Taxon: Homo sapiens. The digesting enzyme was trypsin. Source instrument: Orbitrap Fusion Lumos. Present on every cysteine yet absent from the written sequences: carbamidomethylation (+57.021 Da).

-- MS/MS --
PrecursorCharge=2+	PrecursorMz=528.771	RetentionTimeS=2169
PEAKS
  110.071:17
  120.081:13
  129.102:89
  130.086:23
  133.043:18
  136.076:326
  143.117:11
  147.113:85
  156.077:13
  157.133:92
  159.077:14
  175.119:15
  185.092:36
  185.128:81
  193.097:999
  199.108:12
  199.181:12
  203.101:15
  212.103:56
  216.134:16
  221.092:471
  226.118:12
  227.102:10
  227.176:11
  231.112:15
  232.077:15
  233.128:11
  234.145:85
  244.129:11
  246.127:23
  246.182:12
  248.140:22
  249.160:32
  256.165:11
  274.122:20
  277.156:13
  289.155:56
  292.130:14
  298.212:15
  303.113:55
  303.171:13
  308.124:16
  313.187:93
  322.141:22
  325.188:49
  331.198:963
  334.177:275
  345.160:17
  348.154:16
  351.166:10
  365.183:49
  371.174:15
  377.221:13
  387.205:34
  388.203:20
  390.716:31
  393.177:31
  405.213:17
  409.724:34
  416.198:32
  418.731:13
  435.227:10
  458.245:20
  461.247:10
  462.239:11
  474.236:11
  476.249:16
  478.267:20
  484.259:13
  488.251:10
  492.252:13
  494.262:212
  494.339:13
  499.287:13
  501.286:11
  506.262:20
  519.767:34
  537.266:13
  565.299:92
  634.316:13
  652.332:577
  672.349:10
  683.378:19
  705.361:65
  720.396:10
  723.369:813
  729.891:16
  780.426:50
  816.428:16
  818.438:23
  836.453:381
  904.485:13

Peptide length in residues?
10 residues in total.

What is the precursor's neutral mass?
Evaluating 2 × (m/z − 1.00728) gives 1055.527 Da.

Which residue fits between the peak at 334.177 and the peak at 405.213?
The match is alanine (A): gap 71.036, residue mass 71.037.

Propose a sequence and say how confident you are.
GYLASAYPSK - confident

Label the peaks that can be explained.
y(1)-H2O at 129.102, y(1)-NH3 at 130.086, Imm-Y at 136.076, y(1) at 147.113, internal LA-CO at 157.133, internal AS at 159.077, internal PS at 185.092, internal LA at 185.128, a(2) at 193.097, y(2)-H2O at 216.134, b(2) at 221.092, y(2) at 234.145, internal YL-CO at 249.160, internal YL at 277.156, y(3)-H2O at 313.187, internal SAY at 322.141, y(3) at 331.198, b(3) at 334.177, internal YPS at 348.154, a(4) at 377.221, b(4)-H2O at 387.205, internal ASAY at 393.177, b(4) at 405.213, y(8)-H2O++ at 409.724, y(8)++ at 418.731, internal YLAS at 435.227, b(5)-H2O at 474.236, y(4)-H2O at 476.249, y(4) at 494.262, precursor-H2O++ at 519.767, y(5) at 565.299, y(6)-H2O at 634.316, y(6) at 652.332, y(7)-H2O at 705.361, y(7) at 723.369, y(8)-H2O at 818.438, y(8) at 836.453

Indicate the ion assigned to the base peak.
At m/z 193.097 the ion is a(2), which denotes the first 2 residues (GY), charge 1+, minus CO.